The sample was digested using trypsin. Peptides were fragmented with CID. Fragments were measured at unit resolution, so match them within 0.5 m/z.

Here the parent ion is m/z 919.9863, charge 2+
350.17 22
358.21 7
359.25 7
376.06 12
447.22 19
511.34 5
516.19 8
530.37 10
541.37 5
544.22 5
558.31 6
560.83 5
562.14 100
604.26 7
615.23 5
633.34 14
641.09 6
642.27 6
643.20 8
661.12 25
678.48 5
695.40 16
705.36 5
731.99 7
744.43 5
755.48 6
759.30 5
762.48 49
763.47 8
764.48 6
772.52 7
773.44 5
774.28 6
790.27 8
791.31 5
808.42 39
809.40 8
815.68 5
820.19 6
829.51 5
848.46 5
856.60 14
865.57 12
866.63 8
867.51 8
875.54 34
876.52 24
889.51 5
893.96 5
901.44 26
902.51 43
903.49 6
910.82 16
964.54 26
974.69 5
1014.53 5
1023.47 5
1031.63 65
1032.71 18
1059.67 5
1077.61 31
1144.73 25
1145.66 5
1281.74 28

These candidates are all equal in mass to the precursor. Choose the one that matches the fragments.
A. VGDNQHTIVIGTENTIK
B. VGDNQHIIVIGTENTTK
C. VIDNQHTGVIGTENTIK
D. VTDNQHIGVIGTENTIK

(D)
Ion types: b and y; matched: 10 for A, 1 for B, 12 for C and 18 for D.

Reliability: 99%
Annotation: a5 or b10-H2O^2+ at 530.37, b5-NH3 at 541.37, b5 at 558.31, y5 at 604.26, b6-NH3 at 678.48, b6 at 695.40, y7-H2O at 744.43, y7 at 762.48, y7 M+1 at 763.47, b7 at 808.42, b7 M+1 at 809.40, b8-NH3 at 848.46, b8 at 865.57, b8 M+1 at 866.63, y8 at 875.54, y8 M+1 at 876.52, precursor-H2O^2+ at 910.82, b9 at 964.54, y9 at 974.69, y10-NH3 at 1014.53, y10 at 1031.63, y10 M+1 at 1032.71, b10-H2O at 1059.67, b10 at 1077.61, y11 at 1144.73, y11 M+1 at 1145.66, y12 at 1281.74